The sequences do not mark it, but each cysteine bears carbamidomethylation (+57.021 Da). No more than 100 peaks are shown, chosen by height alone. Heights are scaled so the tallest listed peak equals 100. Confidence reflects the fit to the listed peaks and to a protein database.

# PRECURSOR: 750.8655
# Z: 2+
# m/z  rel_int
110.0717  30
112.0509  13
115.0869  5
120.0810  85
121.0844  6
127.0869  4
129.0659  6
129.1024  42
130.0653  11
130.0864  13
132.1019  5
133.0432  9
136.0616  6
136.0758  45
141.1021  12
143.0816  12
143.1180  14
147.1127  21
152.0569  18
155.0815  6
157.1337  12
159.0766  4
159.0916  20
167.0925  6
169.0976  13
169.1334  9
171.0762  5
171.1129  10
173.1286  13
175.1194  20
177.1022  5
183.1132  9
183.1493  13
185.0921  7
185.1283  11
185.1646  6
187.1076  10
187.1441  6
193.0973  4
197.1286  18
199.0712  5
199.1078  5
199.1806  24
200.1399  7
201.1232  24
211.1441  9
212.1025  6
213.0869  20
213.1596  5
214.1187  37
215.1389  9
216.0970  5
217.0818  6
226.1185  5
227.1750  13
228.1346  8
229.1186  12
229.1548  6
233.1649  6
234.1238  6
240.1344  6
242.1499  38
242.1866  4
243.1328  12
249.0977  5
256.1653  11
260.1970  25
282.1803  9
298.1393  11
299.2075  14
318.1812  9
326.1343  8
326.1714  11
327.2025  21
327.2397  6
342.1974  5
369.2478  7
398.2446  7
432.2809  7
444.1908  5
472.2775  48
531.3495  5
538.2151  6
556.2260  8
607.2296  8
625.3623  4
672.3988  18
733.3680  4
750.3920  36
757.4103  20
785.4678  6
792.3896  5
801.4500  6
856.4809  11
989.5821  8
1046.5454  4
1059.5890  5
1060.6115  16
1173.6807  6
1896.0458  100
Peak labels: 129.1024 y1-H2O; 130.0864 y1-NH3; 133.0432 imm C(cam); 147.1127 y1; 199.0712 a2; 242.1866 y2-H2O; 260.1970 y2; 298.1393 a3; 326.1343 b3; 472.2775 y4; 538.2151 b5-H2O; 556.2260 b5; 672.3988 y6; 785.4678 y7; 1046.5454 y9
Shortlist:
  (-17.03)-QDVETCLSIPDIK [90%]
Chemical formula: C64H105N15O24S
Theoretical neutral mass: 1499.7178 Da
Share of listed intensity explained: 17%
Bonds covered: 8 of 12
Observed mass: 1499.716 Da
Order taken from the database: Q1-V3, S8-I9, P10-D11

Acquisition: Source organism: Mus musculus. Sample details: strain: NOD; material: pancreatic islets. The peptides come from proteins digested with trypsin. The instrument in this experiment was timsTOF. Fragment m/z values are singly charged equivalents where a charge could be assigned, and as recorded otherwise.